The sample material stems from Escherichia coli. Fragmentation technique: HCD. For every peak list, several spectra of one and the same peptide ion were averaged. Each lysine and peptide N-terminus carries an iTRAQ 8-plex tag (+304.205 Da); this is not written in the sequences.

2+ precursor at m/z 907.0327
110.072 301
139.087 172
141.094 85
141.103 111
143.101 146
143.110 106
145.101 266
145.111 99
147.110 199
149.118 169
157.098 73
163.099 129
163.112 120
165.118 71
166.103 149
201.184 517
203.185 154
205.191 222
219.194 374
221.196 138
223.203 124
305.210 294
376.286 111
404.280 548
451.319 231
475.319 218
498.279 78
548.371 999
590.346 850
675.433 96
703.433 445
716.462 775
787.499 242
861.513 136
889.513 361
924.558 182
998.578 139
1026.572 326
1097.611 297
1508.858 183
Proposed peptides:
1. VADLWHAPAPK | 0.99
Chemical formula: C71[13C]14H133N21[15N]2O20
Calculated monoisotopic mass: 1812.0508 Da
Intensity explained: 64%
Residues whose order the peaks leave open: P8-A9
Interpreted peaks:
m/z 110.072: immonium H
m/z 305.210: tag ion
m/z 376.286: a_1+
m/z 404.280: b_1+
m/z 451.319: y_1+
m/z 475.319: b_2+
m/z 548.371: y_2+
m/z 590.346: b_3+
m/z 675.433: a_4+
m/z 703.433: b_4+
m/z 716.462: y_4+
m/z 787.499: y_5+
m/z 861.513: a_5+
m/z 889.513: b_5+
m/z 924.558: y_6+
m/z 998.578: a_6+
m/z 1026.572: b_6+
m/z 1097.611: b_7+